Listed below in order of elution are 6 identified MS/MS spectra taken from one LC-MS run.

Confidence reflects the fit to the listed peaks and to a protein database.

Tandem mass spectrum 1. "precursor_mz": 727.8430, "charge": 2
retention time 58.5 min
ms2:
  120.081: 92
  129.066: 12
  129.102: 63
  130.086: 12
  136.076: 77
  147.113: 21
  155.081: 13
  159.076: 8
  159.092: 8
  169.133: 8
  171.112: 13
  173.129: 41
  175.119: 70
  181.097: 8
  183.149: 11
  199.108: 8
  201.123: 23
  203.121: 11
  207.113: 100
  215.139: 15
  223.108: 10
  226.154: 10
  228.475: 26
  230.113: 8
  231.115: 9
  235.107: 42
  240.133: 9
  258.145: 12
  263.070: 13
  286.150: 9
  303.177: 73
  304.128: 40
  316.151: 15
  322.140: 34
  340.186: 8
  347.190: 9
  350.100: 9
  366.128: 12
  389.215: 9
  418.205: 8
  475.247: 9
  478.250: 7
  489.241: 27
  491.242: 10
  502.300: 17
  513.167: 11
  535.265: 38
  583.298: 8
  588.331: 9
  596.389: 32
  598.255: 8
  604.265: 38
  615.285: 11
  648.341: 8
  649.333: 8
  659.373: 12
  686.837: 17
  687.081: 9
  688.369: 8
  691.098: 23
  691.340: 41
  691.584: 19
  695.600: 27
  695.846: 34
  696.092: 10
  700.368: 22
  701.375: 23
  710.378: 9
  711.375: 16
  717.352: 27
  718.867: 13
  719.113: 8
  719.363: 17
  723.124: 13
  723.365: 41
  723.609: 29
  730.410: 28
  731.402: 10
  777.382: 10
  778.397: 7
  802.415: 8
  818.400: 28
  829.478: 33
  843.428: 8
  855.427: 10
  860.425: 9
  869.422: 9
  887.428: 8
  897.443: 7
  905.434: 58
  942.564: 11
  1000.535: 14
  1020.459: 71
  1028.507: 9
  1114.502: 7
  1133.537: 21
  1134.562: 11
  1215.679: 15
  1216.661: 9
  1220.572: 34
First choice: SFSLDSTIDADQR, 99%
Elemental formula: C60H95N17O25
Precursor error: +2.0 ppm
Bonds covered: 11 of 12
What each peak is: 120.081 is imm F | 175.119 is y1 | 207.113 is a2 | 235.107 is b2 | 286.150 is y2-NH3 | 303.177 is y2 | 304.128 is b3-H2O | 316.151 is internal SLD | 322.140 is b3 | 418.205 is y3 | 489.241 is y4 | 604.265 is y5 | 717.352 is y6 | 818.400 is y7 | 887.428 is y8-H2O | 905.434 is y8 | 1020.459 is y9 | 1133.537 is y10 | 1220.572 is y11

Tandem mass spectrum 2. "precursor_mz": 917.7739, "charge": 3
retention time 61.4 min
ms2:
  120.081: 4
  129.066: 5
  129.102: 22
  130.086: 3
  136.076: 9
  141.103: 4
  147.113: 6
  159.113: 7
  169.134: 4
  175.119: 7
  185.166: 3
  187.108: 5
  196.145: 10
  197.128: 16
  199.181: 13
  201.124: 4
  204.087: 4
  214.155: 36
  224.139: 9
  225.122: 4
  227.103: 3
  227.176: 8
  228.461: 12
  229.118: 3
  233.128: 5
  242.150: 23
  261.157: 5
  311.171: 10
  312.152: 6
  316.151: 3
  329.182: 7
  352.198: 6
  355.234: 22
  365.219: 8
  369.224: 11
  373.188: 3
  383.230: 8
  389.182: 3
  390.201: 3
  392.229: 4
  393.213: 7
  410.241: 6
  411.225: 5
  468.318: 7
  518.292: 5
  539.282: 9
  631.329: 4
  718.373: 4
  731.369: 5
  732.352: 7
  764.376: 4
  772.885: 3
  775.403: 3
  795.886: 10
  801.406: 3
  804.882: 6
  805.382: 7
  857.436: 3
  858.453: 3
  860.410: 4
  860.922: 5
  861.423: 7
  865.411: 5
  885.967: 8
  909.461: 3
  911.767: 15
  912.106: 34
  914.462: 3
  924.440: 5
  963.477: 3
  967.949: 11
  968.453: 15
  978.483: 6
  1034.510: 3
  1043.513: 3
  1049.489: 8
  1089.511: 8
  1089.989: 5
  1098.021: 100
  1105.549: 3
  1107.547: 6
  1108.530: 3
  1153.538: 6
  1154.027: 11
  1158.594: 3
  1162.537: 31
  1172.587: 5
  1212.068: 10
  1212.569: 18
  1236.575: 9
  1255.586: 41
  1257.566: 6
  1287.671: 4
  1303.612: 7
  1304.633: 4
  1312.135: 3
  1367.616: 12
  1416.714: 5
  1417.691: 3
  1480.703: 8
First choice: QLSVEPYSQEEAERAAGMGSYVPPR, 99%
Elemental formula: C118H183N33O41S
Precursor error: +1.0 ppm
Bonds covered: 18 of 24
What each peak is: 129.066 is internal AG | 136.076 is imm Y | 159.113 is internal SV-CO | 169.134 is internal VP-CO | 175.119 is y1 | 187.108 is internal SV | 197.128 is internal VP | 201.124 is internal LS | 214.155 is a2 | 224.139 is b2-H2O | 225.122 is b2-NH3 | 227.103 is internal EP | 229.118 is internal VE | 242.150 is b2 | 311.171 is b3-H2O | 312.152 is b3-NH3 | 316.151 is internal SVE | 329.182 is b3 | 352.198 is y3-NH3 | 369.224 is y3 | 410.241 is b4-H2O | 411.225 is b4-NH3 | 539.282 is b5-H2O | 631.329 is y12 2+ | 731.369 is y14 2+ | 775.403 is y7 | 795.886 is y15 2+ | 860.410 is y16 2+ | 911.767 is precursor-H2O 3+ | 912.106 is precursor-NH3 3+ | 924.440 is y17 2+ | 963.477 is y9 | 967.949 is y18 2+ | 968.453 is y18 2+ 13C | 1034.510 is y10 | 1049.489 is y19 2+ | 1089.511 is y20-NH3 2+ | 1098.021 is y20 2+ | 1105.549 is y11 | 1153.538 is y21-H2O 2+ | 1154.027 is y21-NH3 2+ | 1162.537 is y21 2+ | 1212.068 is y22 2+ | 1212.569 is y22 2+ 13C | 1255.586 is y23 2+ | 1303.612 is y24-NH3 2+ | 1312.135 is y24 2+

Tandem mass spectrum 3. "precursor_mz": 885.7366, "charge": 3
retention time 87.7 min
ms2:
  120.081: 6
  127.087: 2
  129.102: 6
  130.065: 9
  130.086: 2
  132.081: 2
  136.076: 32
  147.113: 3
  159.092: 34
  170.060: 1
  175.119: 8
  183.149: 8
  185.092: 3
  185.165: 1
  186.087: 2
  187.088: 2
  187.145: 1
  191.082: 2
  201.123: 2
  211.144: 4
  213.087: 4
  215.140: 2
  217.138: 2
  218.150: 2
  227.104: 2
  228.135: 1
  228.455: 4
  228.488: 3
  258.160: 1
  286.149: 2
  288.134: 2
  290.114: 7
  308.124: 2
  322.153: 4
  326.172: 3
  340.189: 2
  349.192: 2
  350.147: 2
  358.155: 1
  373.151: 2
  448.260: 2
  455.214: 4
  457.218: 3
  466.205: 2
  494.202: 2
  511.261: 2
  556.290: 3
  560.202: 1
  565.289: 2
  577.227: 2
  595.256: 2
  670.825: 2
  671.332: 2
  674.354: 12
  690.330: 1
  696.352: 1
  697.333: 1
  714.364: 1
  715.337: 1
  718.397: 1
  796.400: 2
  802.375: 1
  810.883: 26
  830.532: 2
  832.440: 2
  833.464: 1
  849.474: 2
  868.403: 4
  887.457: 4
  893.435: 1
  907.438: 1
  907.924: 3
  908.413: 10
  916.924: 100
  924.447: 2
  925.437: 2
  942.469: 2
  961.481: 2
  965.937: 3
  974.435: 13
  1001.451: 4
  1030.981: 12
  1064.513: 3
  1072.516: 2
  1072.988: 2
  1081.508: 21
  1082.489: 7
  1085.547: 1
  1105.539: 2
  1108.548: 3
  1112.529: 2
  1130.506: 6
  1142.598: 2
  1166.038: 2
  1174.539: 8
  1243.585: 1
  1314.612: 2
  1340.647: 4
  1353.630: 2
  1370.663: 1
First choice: GSYWTLDPDSYNMFENGSFLRR, 90%
Elemental formula: C119H167N31O37S
Precursor error: +0.7 ppm
Bonds covered: 10 of 21
What each peak is: 120.081 is imm F | 136.076 is imm Y | 159.092 is imm W | 175.119 is y1 | 185.092 is internal DP-CO | 187.145 is internal TL-CO | 213.087 is internal DP | 215.140 is internal TL | 288.134 is internal WT | 290.114 is b3-H2O | 308.124 is b3 | 326.172 is internal LDP | 494.202 is b4 | 577.227 is internal PDSYN | 595.256 is b5 | 690.330 is b6-H2O | 718.397 is y6-NH3 | 802.375 is y13-NH3 2+ | 810.883 is y13 2+ | 832.440 is y7-NH3 | 849.474 is y7 | 868.403 is y14 2+ | 907.924 is y15-H2O 2+ | 908.413 is y15-NH3 2+ | 916.924 is y15 2+ | 961.481 is y8-NH3 | 965.937 is y16-NH3 2+ | 974.435 is y16 2+ | 1030.981 is y17 2+ | 1072.988 is y18-NH3 2+ | 1081.508 is y18 2+ | 1108.548 is y9-NH3 | 1166.038 is y19-NH3 2+ | 1174.539 is y19 2+ | 1353.630 is y11-NH3 | 1370.663 is y11
Looks chimeric with: VWGNVGTVEWADPIEDPDPEVMAK, charge 3, m/z 885.42; its peaks: 147.113 is y1 | 218.150 is y2 | 349.192 is y3 | 448.260 is y4 | 457.218 is b4 | 556.290 is b5 | 674.354 is y6 | 942.469 is b9 | 1130.506 is y10 | 1243.585 is y11 | 1314.612 is b12 | 1340.647 is y12

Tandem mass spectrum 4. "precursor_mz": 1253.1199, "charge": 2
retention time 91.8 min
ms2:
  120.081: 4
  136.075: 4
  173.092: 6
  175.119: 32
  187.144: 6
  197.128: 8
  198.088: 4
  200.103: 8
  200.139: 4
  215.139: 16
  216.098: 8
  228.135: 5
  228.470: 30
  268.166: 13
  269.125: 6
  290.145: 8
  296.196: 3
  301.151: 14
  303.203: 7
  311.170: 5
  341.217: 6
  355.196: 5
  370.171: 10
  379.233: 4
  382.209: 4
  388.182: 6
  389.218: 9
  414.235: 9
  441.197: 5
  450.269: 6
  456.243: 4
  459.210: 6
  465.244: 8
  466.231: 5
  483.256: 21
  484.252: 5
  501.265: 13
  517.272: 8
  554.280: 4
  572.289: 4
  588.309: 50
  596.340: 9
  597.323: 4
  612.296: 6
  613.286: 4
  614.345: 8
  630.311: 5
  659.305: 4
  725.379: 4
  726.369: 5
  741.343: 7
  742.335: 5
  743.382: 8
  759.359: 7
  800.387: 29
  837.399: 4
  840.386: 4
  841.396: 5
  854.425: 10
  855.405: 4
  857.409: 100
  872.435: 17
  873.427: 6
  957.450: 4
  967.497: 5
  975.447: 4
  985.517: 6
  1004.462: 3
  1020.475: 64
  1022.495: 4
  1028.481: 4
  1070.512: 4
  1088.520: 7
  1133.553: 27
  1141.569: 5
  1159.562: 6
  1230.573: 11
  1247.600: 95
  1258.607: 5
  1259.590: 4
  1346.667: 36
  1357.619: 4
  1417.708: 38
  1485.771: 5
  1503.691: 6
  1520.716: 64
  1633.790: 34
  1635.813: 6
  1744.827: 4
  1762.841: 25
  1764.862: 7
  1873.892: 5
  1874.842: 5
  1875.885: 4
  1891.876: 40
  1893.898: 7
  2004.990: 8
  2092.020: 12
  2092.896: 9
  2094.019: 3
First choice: ITAQSIEELCAVNLYGPDAQVDR, 99%
Elemental formula: C107H173N29O38S
Precursor error: +1.4 ppm
Bonds covered: 19 of 22
What each peak is: 136.075 is imm Y | 173.092 is internal TA | 175.119 is y1 | 187.144 is a2 | 197.128 is b2-H2O | 198.088 is internal QS-H2O | 200.103 is internal AQ | 200.139 is internal NL-CO | 215.139 is b2 | 216.098 is internal QS | 228.135 is internal NL | 268.166 is b3-H2O | 290.145 is y2 | 301.151 is internal TAQ | 388.182 is internal TAQS | 389.218 is y3 | 414.235 is b4 | 459.210 is internal SIEE | 483.256 is b5-H2O | 501.265 is b5 | 517.272 is y4 | 588.309 is y5 | 596.340 is b6-H2O | 597.323 is b6-NH3 | 614.345 is b6 | 725.379 is b7-H2O | 726.369 is b7-NH3 | 800.387 is y7 | 840.386 is y8-NH3 | 841.396 is y8-NH3 13C | 854.425 is b8-H2O | 855.405 is b8-NH3 | 857.409 is y8 | 872.435 is b8 | 967.497 is b9-H2O | 985.517 is b9 | 1020.475 is y9 | 1070.512 is b10-H2O | 1088.520 is b10 | 1133.553 is y10 | 1159.562 is b11 | 1230.573 is y11-NH3 | 1247.600 is y11 | 1346.667 is y12 | 1417.708 is y13 | 1485.771 is b14 | 1503.691 is y14-NH3 | 1520.716 is y14 | 1633.790 is y15 | 1744.827 is y16-H2O | 1762.841 is y16 | 1873.892 is y17-H2O | 1874.842 is y17-NH3 | 1891.876 is y17 | 2092.020 is y19

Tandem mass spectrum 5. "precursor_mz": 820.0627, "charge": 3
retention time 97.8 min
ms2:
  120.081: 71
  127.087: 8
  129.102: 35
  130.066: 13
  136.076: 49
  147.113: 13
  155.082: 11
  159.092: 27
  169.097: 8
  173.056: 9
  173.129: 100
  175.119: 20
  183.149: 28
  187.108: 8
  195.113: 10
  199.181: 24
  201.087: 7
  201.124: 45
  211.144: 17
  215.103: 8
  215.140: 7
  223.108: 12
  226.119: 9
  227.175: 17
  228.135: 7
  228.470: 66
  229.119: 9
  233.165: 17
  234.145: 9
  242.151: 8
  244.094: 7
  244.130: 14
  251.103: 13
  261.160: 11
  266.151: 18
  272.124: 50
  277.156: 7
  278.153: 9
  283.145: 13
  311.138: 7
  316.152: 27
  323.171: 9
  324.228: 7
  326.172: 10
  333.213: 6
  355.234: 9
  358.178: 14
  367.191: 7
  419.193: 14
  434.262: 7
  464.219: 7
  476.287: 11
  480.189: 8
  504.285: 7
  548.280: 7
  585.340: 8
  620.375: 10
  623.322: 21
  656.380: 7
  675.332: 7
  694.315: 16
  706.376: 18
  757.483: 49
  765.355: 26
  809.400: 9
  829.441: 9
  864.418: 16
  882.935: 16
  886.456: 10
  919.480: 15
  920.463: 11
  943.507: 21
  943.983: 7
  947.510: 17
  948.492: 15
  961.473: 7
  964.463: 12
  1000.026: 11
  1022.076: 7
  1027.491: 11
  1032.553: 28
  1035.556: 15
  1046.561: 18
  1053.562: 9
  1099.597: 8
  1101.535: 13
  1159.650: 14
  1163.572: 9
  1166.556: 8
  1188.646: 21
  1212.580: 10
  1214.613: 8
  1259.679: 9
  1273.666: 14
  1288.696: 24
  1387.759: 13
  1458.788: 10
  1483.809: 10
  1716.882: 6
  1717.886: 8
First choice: SYVQGVTWDPLGQYVATLSCDR, 90%
Elemental formula: C109H164N28O35S
Precursor error: +1.1 ppm
Bonds covered: 8 of 21
What each peak is: 136.076 is imm Y | 159.092 is imm W | 175.119 is y1 | 223.108 is a2 | 251.103 is b2 | 480.189 is y4 | 694.315 is y6 | 765.355 is y7 | 864.418 is y8 | 1027.491 is y9 | 1212.580 is y11
Looks chimeric with: DGVFLYFEDNAGVIVNNKGEMK, charge 3, m/z 820.40; its peaks: 147.113 is y1 | 173.056 is b2 | 272.124 is b3 | 278.153 is y2 | 419.193 is b4 | 464.219 is y4 | 1032.553 is y9 | 1188.646 is y11 | 1259.679 is y12

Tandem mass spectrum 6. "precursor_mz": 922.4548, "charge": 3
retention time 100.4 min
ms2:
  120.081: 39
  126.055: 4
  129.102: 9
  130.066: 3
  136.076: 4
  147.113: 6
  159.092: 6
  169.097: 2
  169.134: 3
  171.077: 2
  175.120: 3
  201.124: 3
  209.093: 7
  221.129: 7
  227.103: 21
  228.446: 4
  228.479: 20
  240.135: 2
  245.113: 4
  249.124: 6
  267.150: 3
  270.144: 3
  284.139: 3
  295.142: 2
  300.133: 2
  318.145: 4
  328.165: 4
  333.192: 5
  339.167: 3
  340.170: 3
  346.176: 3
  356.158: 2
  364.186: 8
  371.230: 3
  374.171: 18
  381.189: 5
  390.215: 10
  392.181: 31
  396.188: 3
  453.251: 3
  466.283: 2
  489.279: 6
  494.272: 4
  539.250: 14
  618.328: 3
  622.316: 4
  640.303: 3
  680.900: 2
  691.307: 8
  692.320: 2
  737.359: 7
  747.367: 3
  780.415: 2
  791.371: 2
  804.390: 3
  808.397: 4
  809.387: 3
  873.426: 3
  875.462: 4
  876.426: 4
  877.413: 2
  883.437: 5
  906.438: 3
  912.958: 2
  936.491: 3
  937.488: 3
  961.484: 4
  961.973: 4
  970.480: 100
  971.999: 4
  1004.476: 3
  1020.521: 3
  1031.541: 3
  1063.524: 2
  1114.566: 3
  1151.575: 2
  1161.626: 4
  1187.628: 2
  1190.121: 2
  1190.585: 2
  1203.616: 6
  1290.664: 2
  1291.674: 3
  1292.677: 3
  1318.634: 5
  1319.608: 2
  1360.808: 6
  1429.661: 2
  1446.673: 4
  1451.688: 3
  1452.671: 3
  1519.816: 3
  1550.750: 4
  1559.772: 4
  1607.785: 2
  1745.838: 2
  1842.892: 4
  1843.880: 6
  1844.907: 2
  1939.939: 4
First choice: (+42.01)-TTFFTSVPPWIQDAKQEEEVGWK, 99%
Elemental formula: C129H185N29O39
Precursor error: +1.5 ppm
Bonds covered: 19 of 22
What each peak is: 120.081 is imm F | 129.102 is y1-H2O | 147.113 is y1 | 159.092 is imm W | 221.129 is internal TF-CO | 227.103 is b2-H2O | 245.113 is b2 | 249.124 is internal TF | 267.150 is internal FF-CO | 284.139 is internal PW | 295.142 is internal FF | 333.192 is y2 | 364.186 is a3 | 374.171 is b3-H2O | 381.189 is internal PPW | 390.215 is y3 | 392.181 is b3 | 489.279 is y4 | 494.272 is internal PPWI | 539.250 is b4 | 618.328 is y5 | 640.303 is b5 | 737.359 is internal PPWIQD | 747.367 is y6 | 808.397 is b7-H2O | 873.426 is y14 2+ | 876.426 is y7 | 912.958 is y15-H2O 2+ | 961.484 is y16-H2O 2+ | 961.973 is y16-NH3 2+ | 970.480 is y16 2+ | 1004.476 is y8 | 1020.521 is b9 | 1063.524 is y18 2+ | 1114.566 is y9-H2O | 1203.616 is y10 | 1318.634 is y11 | 1429.661 is y12-NH3 | 1446.673 is y12 | 1559.772 is y13 | 1745.838 is y14 | 1842.892 is y15 | 1843.880 is y15 13C | 1939.939 is y16

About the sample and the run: organism=Homo sapiens. Pull-down of endogenously NeonGreen-tagged DNA polymerase theta (Polθ) from nuclear extracts of HEK-293T knock-in cells to identify its binding partners, compared with the same beads incubated in extracts of untagged parental HEK cells. The study addresses how Polθ repairs DNA double-strand breaks in mitosis and interacts with homologous recombination proteins; three independent experiments were analysed. Sample conditions: strain: HEK-293T; material: nuclear extract; extract: mNeonGreen-Trap immunoprecipitation. Proteins were subjected to digestion with trypsin. Data were collected with HCD fragmentation on Orbitrap Exploris 480.